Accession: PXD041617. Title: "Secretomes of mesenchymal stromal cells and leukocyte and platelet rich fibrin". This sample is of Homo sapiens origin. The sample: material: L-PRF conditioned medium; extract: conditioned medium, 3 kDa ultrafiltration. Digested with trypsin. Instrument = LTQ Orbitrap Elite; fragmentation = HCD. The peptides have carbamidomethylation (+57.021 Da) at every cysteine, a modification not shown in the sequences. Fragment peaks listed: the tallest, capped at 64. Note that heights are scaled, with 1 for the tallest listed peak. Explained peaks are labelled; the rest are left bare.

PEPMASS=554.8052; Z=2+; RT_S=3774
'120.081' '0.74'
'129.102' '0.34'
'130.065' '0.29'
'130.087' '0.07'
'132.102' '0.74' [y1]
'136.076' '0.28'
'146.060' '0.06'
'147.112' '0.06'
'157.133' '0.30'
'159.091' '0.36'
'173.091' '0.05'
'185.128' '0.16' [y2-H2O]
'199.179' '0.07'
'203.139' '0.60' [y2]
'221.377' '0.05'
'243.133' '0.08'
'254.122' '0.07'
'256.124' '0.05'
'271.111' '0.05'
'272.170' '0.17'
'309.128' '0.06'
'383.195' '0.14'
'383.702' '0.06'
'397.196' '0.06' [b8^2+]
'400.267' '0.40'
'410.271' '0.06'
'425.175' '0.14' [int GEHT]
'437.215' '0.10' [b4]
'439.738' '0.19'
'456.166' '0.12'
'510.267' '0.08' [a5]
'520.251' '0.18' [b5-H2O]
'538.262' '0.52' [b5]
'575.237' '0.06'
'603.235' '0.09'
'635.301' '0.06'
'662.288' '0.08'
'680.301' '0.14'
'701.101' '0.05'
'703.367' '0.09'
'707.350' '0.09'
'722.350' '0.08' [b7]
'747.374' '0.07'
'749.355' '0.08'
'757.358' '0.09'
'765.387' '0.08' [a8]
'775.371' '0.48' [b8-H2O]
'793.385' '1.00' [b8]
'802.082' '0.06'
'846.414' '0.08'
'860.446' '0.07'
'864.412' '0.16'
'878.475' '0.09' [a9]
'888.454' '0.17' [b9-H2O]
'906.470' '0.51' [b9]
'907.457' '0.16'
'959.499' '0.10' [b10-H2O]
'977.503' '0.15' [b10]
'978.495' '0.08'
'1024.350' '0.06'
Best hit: IGEHTPSALAI - high
Calculated mass: 1107.5924 Da
Matched intensity: 48%
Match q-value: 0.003
Precursor neutral mass: 1107.596 Da